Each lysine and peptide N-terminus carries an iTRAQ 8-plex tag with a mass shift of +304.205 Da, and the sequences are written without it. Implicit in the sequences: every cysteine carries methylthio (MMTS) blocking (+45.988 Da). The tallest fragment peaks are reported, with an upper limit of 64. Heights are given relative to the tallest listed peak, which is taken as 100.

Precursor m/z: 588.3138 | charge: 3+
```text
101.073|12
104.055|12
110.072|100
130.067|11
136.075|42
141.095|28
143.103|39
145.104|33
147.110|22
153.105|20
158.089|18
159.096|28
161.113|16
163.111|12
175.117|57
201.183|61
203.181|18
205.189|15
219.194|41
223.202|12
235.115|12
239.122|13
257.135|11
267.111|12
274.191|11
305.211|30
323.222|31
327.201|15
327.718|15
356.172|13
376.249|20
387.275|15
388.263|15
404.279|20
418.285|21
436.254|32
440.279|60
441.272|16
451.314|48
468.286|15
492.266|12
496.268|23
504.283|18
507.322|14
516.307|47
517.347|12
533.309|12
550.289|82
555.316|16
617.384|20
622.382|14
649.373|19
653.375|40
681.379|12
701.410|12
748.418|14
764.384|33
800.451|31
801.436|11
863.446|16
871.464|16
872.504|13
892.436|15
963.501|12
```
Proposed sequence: MNVDQAFHELVR [99%]
Chemical formula: C70[13C]7H123N22[15N]O22S
Error: +3.2 ppm
Matched intensity: 38%
Bonds covered: 11 of 11
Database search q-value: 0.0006
Protein: Ras-related protein R-Ras2 (RRAS2, P62070)
Precursor neutral mass: 1761.920 Da
Residues whose order the peaks leave open: none
Fragment matches: {"y1 +R": 175.117, "y2 +V": 274.191, "y3 +L": 387.275, "y4 +E": 516.307, "y5 +H": 653.375, "y6 +F": 800.451, "y7 +A": 871.464, "b1 +M": 436.254, "b2 +N": 550.289, "b3 +V": 649.373, "b4 +D": 764.384, "b5 +Q": 892.436, "b6 +A": 963.501, "internal AFH": 356.172, "immonium Q": 101.073, "immonium M": 104.055, "immonium H": 110.072, "tag ion": 305.211}

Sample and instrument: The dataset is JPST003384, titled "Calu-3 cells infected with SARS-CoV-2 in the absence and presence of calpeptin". Derived from Homo sapiens. Recorded for this sample: strain: Calu-3; material: cells. Digestion protease: trypsin. The data come from TripleTOF 5600.